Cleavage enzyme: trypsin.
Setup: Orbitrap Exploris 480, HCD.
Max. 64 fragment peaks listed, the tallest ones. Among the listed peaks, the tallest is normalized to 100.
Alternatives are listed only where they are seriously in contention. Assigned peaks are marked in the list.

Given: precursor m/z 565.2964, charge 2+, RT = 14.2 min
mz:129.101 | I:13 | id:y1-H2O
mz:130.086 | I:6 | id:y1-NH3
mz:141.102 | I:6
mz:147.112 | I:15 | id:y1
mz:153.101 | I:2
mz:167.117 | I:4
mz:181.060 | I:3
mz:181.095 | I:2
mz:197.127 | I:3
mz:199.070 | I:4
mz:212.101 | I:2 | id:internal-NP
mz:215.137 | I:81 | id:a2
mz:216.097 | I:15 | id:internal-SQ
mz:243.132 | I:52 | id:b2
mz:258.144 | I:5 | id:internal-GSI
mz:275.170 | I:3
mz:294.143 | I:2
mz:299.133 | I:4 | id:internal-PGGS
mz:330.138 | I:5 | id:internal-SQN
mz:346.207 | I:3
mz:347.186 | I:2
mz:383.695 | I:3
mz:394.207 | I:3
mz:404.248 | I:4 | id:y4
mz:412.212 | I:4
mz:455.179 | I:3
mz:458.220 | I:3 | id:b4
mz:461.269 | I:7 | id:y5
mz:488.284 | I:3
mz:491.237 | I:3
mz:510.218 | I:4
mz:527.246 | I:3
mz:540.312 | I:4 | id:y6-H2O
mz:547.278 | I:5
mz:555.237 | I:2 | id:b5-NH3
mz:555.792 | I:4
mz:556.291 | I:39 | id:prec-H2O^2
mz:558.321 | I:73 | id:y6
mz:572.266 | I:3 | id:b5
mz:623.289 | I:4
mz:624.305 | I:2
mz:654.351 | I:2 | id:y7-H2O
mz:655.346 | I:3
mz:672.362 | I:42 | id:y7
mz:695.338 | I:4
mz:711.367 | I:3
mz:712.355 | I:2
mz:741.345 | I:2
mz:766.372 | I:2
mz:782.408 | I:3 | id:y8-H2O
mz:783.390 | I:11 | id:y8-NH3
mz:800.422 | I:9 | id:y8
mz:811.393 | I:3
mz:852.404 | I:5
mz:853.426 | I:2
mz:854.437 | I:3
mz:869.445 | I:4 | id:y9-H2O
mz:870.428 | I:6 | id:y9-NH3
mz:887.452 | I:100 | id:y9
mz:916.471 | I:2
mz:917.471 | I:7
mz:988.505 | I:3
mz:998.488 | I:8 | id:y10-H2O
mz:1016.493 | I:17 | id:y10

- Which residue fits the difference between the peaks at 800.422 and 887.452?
  A difference of 87.030 is observed; it matches serine (S), residue mass 87.032.

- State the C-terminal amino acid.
  Lysine, i.e. K.

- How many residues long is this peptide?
  It contains 11 residues.

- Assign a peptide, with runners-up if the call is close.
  {"LESQNPGGSIK": "99%"}